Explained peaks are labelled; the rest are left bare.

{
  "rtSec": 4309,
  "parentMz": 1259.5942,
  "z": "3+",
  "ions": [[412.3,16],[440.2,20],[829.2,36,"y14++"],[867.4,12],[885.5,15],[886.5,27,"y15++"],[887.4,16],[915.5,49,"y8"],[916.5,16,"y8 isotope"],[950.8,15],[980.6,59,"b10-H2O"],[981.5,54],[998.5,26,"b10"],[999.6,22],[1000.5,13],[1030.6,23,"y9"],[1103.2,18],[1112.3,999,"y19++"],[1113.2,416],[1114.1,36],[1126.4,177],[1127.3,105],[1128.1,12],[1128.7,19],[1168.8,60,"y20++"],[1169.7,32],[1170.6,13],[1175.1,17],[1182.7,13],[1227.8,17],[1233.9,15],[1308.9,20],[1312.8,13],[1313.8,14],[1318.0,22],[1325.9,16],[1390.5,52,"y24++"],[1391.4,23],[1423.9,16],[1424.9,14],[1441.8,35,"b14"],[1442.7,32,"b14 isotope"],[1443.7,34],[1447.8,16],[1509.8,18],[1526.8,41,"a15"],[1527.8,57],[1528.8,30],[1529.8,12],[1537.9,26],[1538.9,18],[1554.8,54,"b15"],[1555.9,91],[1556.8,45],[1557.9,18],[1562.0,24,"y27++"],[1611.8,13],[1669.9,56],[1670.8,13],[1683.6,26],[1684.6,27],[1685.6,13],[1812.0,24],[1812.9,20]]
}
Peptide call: [+27.9949]-VGANGEVETLEQGELPPQEDPSWQKDPDYQPPAK
Estimated confidence: very low
Observed mass: 3775.761 Da

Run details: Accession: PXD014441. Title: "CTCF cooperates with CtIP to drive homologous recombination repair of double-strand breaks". This sample is of Homo sapiens origin. Experimental condition: strain: HEK293T; material: cells; genotype: transient expression of SFB-tagged CTCF; treatment: untreated; dose: 0 Gy; extract: SFB tandem affinity pull-down (streptavidin, S-protein), in-gel trypsin digest. Cleavage enzyme: trypsin. Acquisition: CID on Orbitrap Fusion Lumos. Fragment masses are of low resolution, good to about 0.5 m/z.